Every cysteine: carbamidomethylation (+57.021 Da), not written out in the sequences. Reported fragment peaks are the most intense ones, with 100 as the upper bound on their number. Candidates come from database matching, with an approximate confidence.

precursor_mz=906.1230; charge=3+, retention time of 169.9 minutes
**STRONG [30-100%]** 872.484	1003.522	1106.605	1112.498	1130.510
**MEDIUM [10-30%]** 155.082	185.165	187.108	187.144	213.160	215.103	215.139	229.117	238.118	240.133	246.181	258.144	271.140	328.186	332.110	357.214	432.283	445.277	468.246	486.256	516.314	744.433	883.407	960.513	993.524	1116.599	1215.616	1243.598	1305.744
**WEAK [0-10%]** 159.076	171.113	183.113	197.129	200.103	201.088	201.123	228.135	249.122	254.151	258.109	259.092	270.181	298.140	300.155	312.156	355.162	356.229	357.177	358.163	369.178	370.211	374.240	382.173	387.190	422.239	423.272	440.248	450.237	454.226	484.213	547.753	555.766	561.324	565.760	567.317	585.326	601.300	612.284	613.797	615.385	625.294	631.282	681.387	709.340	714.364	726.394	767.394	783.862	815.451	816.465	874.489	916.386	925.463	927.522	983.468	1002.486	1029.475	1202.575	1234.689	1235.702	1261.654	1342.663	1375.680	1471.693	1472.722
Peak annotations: {"246.181": "y2 +VK", "374.240": "y3 +Q", "445.277": "y4 +A", "516.314": "y5 +A", "615.385": "y6 +V", "744.433": "y7 +E", "872.484": "y9 +GA", "1003.522": "y10 +M", "1116.599": "y11 +L", "155.082": "b2 +GP", "916.386": "b9", "1029.475": "b10 +L", "1130.510": "b11 +T", "1243.598": "b12 +I", "1342.663": "b13 +V", "1471.693": "b14 +E", "356.229": "y3-H2O", "357.214": "y3-NH3", "382.173": "b5-H2O", "1112.498": "b11-H2O", "159.076": "int. GT", "171.113": "int. VA", "185.165": "int. IV-CO", "187.144": "int. LT-CO", "197.129": "int. LT-H2O", "200.103": "int. AQ", "201.088": "int. AE", "201.123": "int. VE-CO", "213.160": "int. IV", "215.139": "int. LT", "228.135": "int. QV", "229.117": "int. VE", "258.109": "int. GAE", "259.092": "int. EE", "271.140": "int. AAQ", "300.155": "int. AEV", "357.177": "int. GAEV", "358.163": "int. VEE", "370.211": "int. VAAQ"}
Candidate: GPGTSFEFALTIVEELMGAEVAAQVK and a sodium ion in place of a proton (+21.982 Da), position not fixed by the fragments (probable)

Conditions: Conditions of this sample: organism: Carassius carassius. The proteins underwent trypsin digestion. These spectra were measured on Q Exactive.